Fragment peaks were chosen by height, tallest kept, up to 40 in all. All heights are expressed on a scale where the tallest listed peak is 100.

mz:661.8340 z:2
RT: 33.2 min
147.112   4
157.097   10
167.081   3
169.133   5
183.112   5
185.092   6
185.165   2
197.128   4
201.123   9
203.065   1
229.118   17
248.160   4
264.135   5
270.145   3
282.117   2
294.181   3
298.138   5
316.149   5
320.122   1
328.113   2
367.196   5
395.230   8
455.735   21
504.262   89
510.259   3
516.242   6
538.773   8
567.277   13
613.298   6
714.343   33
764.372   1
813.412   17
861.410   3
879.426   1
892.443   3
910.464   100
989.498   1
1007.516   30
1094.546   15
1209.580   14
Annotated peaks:
147.11 y1 +K
248.16 y2 +T
395.23 y3 +F
567.28 y5 +GD
714.34 y6 +F
910.46 y8 +PV
455.74 y8++
1007.52 y9 +P
504.26 y9++
1094.55 y10 +S
1209.58 y11 +D
229.12 b2 +LD
316.15 b3 +S
510.26 b5 +PP
813.41 b8 +VFG
989.50 y9-H2O
538.77 y10-H2O++
298.14 b3-H2O
201.12 a2
157.10 int SP-CO
167.08 int SP-H2O
169.13 int PV-CO
185.09 int SP
197.13 int PV
203.07 int DS
294.18 int PPV
320.12 int FGD
516.24 int PVFGD
613.30 int PPVFGD
Call: LDSPPVFGDFTK
Confidence: 0.99
Close rivals: none
Theoretical neutral mass: 1321.6554 Da
Precursor error: -1.5 ppm
Share of listed intensity explained: 93%
Cleavages seen: 11 of 11
Protein match: Gb|AAC02775.1 (At5g24640, Q9FLU0)
Protein positions: 29-40
Species: Arabidopsis thaliana
Neutral mass: 1321.653 Da
Order not shown by the fragments: none

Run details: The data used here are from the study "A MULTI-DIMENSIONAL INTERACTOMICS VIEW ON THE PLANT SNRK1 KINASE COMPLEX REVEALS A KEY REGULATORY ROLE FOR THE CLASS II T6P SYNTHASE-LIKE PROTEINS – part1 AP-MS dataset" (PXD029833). Sampled organism(s): Arabidopsis thaliana. Enzyme: trypsin.